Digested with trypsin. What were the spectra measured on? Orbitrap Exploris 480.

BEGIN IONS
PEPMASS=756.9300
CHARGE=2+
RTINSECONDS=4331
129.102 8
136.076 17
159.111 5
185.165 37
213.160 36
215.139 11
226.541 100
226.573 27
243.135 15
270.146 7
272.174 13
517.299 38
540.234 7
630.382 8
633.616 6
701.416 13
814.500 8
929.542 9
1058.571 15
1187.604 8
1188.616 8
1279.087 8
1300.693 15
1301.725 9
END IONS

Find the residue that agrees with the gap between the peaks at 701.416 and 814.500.
The distance between the peaks is 113.084, which fits the residue mass of leucine or isoleucine (L/I), 113.084.

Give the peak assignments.
517.299 = y5, 630.382 = y6, 701.416 = y7, 814.500 = y8, 929.542 = y9, 1058.571 = y10, 1187.604 = y11, 1300.693 = y12, 213.160 = b2, 129.102 = y1-H2O, 185.165 = a2, 215.139 = LE-CO internal, 243.135 = LE internal, 270.146 = PTA internal, 1188.616 = y11 13C

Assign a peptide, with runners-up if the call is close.
IVLEEDLALPTATK
Conf.: 0.99
Alternative assignments: n/a